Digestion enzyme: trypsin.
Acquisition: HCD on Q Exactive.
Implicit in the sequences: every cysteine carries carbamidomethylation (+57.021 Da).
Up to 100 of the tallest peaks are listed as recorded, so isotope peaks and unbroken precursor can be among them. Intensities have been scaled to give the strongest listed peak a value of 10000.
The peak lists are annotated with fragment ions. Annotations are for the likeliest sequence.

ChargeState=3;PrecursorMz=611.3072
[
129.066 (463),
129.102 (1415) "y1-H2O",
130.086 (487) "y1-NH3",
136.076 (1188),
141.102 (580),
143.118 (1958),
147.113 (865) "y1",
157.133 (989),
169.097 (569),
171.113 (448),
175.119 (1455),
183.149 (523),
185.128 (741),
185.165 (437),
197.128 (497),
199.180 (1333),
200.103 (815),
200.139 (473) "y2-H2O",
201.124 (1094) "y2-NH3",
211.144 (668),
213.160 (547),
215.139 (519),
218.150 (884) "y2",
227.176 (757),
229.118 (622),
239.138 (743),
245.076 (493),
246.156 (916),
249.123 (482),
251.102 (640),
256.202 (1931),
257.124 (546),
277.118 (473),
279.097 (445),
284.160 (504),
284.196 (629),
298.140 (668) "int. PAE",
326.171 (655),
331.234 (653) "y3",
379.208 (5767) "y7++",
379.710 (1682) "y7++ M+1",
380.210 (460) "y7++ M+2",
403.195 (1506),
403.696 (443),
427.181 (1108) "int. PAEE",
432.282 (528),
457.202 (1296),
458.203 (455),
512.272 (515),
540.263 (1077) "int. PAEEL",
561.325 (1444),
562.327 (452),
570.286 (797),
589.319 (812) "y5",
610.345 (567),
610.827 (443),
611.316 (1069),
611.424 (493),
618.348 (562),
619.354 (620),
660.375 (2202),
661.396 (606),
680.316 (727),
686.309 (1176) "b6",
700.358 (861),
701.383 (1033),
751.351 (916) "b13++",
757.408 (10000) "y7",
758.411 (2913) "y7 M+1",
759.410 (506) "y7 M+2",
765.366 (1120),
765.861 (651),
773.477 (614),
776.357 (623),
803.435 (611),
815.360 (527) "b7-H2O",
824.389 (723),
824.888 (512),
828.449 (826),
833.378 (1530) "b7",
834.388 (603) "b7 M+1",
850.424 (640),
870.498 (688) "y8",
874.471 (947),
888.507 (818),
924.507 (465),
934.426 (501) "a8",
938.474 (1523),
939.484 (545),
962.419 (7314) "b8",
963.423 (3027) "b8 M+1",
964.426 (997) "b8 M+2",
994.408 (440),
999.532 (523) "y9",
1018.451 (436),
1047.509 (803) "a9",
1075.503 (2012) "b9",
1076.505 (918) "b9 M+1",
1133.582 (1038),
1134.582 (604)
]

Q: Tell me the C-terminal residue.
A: K (lysine).

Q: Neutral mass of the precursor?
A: Using (m/z − 1.00728) × 3, the mass is 1830.900 Da.

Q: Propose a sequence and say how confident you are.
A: GEDRDLFELPAEELAK [99%]

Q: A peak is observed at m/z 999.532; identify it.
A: mz=999.532; ion=y9; description=the last 9 residues (ELPAEELAK), charge 1+

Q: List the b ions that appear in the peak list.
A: b6, b7, b8, b9 and b13.